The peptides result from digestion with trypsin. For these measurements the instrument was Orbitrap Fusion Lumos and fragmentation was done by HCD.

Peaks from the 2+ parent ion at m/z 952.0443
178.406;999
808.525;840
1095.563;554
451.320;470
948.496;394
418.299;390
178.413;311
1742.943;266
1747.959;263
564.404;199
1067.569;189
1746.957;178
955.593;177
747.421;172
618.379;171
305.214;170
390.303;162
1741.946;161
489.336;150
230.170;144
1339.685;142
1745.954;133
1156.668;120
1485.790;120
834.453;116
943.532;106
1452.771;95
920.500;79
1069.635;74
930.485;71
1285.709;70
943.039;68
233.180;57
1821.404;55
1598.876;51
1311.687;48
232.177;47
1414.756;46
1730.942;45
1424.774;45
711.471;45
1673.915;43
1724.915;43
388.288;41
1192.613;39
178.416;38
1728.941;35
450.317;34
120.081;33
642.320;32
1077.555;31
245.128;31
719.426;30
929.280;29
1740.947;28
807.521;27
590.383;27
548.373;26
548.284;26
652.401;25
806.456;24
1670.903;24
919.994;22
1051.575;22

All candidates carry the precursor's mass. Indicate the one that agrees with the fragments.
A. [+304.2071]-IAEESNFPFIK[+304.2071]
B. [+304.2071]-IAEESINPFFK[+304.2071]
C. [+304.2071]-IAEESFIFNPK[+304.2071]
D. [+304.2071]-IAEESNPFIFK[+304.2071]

Answer A: [+304.2071]-IAEESNFPFIK[+304.2071]. Matching b and y ions: 20 for A, 12 for B, 13 for C and 16 for D.

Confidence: firm
Peak assignments: 120.081 is imm. F; 245.128 is int. FP; 305.214 is whole tag; 390.303 is a1; 418.299 is b1; 451.320 is y1; 489.336 is b2; 564.404 is y2; 590.383 is a3; 618.379 is b3; 711.471 is y3; 719.426 is a4; 747.421 is b4; 806.456 is a5; 808.525 is y4; 834.453 is b5; 920.500 is a6; 930.485 is b6-H2O; 943.039 is prec-H2O++; 943.532 is prec-NH3++; 948.496 is b6; 955.593 is y5; 1067.569 is a7; 1069.635 is y6; 1077.555 is b7-H2O; 1095.563 is b7; 1156.668 is y7; 1192.613 is b8; 1285.709 is y8; 1311.687 is a9; 1339.685 is b9; 1414.756 is y9; 1424.774 is a10; 1452.771 is b10; 1485.790 is y10